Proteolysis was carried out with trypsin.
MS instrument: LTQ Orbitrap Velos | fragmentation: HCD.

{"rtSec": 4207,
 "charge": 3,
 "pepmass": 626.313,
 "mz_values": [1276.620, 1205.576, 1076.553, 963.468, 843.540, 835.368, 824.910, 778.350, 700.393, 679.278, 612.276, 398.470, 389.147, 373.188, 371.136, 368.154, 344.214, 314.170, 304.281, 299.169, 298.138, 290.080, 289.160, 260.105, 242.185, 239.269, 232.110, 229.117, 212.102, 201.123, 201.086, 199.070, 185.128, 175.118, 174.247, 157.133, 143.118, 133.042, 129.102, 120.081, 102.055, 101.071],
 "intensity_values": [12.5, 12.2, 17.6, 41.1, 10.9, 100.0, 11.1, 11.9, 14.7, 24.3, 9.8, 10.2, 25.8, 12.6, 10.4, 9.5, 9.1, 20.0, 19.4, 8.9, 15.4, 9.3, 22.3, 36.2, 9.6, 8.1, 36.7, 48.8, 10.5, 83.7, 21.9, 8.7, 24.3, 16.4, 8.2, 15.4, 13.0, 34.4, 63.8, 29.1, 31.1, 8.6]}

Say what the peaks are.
{"y1": 175.118, "y2": 289.160, "y5": 679.278, "y6": 778.350, "y7": 835.368, "y8": 963.468, "y9": 1076.553, "y10": 1205.576, "y11": 1276.620, "y14^2+": 824.910, "b2": 229.117, "b3": 389.147, "b3-H2O": 371.136, "a2": 201.123, "int. LA-CO": 157.133, "int. LA": 185.128, "int. AE": 201.086, "int. C(+57.02)V-CO": 232.110, "int. LK": 242.185, "int. C(+57.02)V": 260.105, "int. EC(+57.02)": 290.080, "int. LAE": 314.170, "int. C(+57.02)VL": 373.188, "imm(E)": 102.055, "imm(C(cam))": 133.042}

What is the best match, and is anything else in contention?
1. VEC(+57.02)VLAELKGVTC(+57.02)ENR: 99%

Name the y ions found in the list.
y1, y2, y5, y6, y7, y8, y9, y10, y11 and y14.

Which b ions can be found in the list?
b2 and b3.

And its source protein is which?
Ribosomal biogenesis protein LAS1L (LAS1L, Q9Y4W2), residues 304 to 319.